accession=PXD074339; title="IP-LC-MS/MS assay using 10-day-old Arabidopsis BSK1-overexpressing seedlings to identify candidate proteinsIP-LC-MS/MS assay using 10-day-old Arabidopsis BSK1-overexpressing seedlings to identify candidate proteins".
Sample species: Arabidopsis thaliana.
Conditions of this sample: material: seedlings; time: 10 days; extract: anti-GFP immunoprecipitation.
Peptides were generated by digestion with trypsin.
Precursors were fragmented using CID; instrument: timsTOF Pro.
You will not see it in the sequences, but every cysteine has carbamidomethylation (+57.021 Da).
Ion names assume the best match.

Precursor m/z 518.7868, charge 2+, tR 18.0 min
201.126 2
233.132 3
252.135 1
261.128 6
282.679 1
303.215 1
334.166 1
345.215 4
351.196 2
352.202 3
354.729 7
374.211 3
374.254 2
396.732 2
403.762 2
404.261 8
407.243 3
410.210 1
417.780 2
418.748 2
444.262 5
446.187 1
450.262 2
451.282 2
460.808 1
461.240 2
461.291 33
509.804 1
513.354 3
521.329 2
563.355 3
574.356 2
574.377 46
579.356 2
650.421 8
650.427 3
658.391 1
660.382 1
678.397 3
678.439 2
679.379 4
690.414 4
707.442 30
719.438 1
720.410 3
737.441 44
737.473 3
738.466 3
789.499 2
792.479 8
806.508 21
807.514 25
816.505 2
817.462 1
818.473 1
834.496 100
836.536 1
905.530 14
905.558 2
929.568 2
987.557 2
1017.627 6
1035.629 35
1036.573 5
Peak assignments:
y2: 303.215
y3: 374.254
y4: 461.291
y5: 574.377
y6: 737.441
y7: 834.496
y8: 905.530
y4-NH3: 444.262
y6-H2O: 719.438
y6-NH3: 720.410
y7-NH3: 817.462
precursor: 1036.573
internal IS: 201.126
internal PY-CO: 233.132
internal PY: 261.128
internal PYI: 374.211
internal PYISAK: 660.382
Putative peptide: MAPYISAKR
Conf.: 0.99
PTMs: none; Formula: C46H77N13O12S; Monoisotopic mass: 1035.5535 Da; Precursor mass error: +5.3 ppm; Matched intensity: 54%; Source protein: Small ribosomal subunit protein uS2c (rps2, P56797); Location: 31-39; Protein's organism: Arabidopsis thaliana; Observed mass: 1035.559 Da; Residues whose order the peaks leave open: K8-R9